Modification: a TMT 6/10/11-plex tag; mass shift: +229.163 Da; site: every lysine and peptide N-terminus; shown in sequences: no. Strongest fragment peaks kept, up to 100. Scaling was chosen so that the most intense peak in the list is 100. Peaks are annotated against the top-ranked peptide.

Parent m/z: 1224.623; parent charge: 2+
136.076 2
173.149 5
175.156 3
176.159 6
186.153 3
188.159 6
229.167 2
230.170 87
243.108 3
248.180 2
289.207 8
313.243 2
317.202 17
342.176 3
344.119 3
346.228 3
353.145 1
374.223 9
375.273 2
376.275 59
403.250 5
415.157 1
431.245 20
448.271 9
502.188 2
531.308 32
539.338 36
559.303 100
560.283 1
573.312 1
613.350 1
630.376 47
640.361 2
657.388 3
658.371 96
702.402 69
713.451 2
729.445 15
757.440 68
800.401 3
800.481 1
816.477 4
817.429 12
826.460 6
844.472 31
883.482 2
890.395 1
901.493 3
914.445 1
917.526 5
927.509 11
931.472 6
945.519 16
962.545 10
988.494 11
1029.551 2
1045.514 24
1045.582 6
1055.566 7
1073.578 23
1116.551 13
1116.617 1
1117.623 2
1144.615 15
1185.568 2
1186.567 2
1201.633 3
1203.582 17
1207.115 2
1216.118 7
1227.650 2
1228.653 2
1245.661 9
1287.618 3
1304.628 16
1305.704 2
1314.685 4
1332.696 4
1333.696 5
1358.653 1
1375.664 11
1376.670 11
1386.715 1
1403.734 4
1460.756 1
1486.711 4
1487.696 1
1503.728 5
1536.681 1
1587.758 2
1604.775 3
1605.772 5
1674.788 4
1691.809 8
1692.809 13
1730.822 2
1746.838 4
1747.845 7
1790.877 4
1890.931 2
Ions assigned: 376.28 y1 +K | 539.34 y2 +Y | 702.40 y3 +Y | 817.43 y4 +D | 931.47 y5 +N | 988.49 y6 +G | 1045.51 y7 +G | 1116.55 y8 +A | 1203.58 y9 +S | 1304.63 y10 +T | 1375.66 y11 +A | 1503.73 y12 +Q | 1604.78 y13 +T | 1691.81 y14 +S | 1790.88 y15 +V | 317.20 b1 +S | 374.22 b2 +G | 431.25 b3 +G | 559.30 b4 +Q | 658.37 b5 +V | 757.44 b6 +V | 844.47 b7 +S | 945.52 b8 +T | 1073.58 b9 +Q | 1144.62 b10 +A | 1245.66 b11 +T | 1332.70 b12 +S | 1403.73 b13 +A | 1460.76 b14 +G | 1746.84 b17 +GND | 800.40 y4-NH3 | 914.45 y5-NH3 | 1185.57 y9-H2O | 1186.57 y9-NH3 | 1358.65 y11-NH3 | 1486.71 y12-NH3 | 1587.76 y13-NH3 | 1674.79 y14-NH3 | 640.36 b5-H2O | 826.46 b7-H2O | 927.51 b8-H2O | 1055.57 b9-H2O | 1227.65 b11-H2O | 1314.69 b12-H2O | 1386.72 b13-NH3 | 289.21 a1 | 346.23 a2 | 403.25 a3 | 531.31 a4 | 630.38 a5 | 729.45 a6 | 816.48 a7 | 917.53 a8 | 1045.58 a9 | 1116.62 a10 | 1216.12 precursor-NH3^2 | 243.11 int GGQ | 342.18 int GGQV | 344.12 int GGND | 136.08 imm Y | 230.17 cleaved tag | 1228.65 b11-H2O iso1 | 1333.70 b12 iso1 | 1376.67 y11 iso1 | 1605.77 y13 iso1 | 1692.81 y14 iso1 | 1747.85 b17 iso1
Possible peptides:
1. SGGQVVSTQATSAGGNDYYK: almost certain
Elemental formula: C99[13C]8H168N26[15N]2O37 | Monoisotopic mass: 2447.2334 Da | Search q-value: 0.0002 | Protein match: Probable sodium/potassium/calcium exchanger CG1090 (CG1090, Q9VN12) | Protein positions: 392-411 | Organism: Drosophila melanogaster | Precursor neutral mass: 2447.231 Da

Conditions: This one is from Drosophila melanogaster. Experimental condition: run type: fraction series; strain: w1118; material: thorax (skeletal muscle), male; mixed conditions: age 1 week and 8 weeks; fraction: 12. Peptides were generated by digestion with trypsin. How were the spectra acquired? On Orbitrap Fusion, using HCD.